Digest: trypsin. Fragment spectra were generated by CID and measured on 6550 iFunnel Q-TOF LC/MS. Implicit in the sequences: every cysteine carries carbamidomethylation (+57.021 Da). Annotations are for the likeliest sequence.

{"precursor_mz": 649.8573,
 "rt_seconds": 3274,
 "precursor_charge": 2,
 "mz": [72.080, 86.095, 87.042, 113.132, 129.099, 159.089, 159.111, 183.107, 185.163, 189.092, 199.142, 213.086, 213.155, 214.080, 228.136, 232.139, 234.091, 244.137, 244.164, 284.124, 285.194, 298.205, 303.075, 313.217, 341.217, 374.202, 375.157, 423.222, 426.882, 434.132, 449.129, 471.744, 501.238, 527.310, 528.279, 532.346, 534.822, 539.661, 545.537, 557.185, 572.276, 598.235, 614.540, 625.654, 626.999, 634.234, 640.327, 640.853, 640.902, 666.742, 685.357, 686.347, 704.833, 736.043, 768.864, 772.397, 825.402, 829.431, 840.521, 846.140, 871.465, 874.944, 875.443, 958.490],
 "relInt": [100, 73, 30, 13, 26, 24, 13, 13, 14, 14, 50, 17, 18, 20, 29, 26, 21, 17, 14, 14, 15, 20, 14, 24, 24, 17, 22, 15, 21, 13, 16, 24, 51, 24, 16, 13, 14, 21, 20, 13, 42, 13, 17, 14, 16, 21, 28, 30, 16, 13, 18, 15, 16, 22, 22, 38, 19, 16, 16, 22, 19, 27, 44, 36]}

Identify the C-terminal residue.
The residue is arginine (R).

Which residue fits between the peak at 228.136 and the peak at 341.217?
The gap amounts to 113.081; the matching residue is leucine or isoleucine (L/I) at residue mass 113.084.

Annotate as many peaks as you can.
m/z 232.14: y2
m/z 501.24: y5
m/z 572.28: y6
m/z 685.36: y7
m/z 772.40: y8
m/z 871.47: y9
m/z 958.49: y10
m/z 228.14: b3
m/z 341.22: b4
m/z 527.31: b6
m/z 640.85: prec-H2O++
m/z 72.08: immonium V
m/z 86.10: immonium L/I

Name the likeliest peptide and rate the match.
* IGGLSVSLAGPDGR - 0.99

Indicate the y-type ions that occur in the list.
y2, y5, y6, y7, y8, y9 and y10.

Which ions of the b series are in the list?
b3, b4 and b6.

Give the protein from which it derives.
AT-hook motif nuclear-localized protein (L484_023264, W9RN52, Morus notabilis), residues 272 to 285; the same sequence is also encoded elsewhere (other genes: 1).

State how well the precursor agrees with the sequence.
By calculation the m/z is 649.8568, which means an error of +0.8 ppm.